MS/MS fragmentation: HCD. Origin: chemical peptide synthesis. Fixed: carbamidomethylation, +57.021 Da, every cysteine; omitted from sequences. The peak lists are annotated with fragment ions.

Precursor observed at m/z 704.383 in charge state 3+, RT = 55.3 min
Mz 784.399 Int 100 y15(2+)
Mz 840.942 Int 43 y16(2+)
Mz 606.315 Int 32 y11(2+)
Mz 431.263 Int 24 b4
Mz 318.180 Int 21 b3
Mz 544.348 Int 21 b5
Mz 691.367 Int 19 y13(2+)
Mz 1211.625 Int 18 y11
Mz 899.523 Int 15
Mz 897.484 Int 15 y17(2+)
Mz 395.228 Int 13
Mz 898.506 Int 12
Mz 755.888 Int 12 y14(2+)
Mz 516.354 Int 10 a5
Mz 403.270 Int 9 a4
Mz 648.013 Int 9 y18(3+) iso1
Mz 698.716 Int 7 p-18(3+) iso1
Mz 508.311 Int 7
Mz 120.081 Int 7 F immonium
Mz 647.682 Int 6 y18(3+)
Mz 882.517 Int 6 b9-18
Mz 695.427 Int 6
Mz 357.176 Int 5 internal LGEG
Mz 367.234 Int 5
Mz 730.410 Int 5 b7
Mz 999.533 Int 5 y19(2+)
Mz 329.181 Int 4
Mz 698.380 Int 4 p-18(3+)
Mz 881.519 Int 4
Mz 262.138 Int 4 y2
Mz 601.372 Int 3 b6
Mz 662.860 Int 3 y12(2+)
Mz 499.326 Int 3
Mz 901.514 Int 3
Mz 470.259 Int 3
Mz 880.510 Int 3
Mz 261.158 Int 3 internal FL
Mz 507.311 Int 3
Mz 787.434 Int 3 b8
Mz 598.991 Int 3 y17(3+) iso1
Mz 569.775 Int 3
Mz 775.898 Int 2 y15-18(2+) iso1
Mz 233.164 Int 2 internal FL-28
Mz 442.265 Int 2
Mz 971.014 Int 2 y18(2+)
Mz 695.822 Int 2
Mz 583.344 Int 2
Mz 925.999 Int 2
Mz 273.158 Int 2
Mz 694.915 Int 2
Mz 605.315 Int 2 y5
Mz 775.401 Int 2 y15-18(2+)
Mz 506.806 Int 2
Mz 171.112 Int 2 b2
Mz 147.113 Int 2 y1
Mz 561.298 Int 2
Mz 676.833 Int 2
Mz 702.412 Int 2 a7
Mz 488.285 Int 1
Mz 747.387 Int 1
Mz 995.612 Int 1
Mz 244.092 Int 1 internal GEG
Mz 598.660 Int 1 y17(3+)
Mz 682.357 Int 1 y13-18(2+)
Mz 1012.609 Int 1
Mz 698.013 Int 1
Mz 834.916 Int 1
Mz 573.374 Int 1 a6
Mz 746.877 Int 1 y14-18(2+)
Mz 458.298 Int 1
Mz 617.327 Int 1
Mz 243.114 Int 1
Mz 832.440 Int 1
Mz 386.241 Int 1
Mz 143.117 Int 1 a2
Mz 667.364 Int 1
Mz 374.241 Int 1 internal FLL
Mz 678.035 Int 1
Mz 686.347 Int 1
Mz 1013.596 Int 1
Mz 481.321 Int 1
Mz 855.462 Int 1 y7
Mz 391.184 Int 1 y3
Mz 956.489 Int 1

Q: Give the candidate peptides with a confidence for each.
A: LGFLLGEGIPSATHITIEDK, probability 99%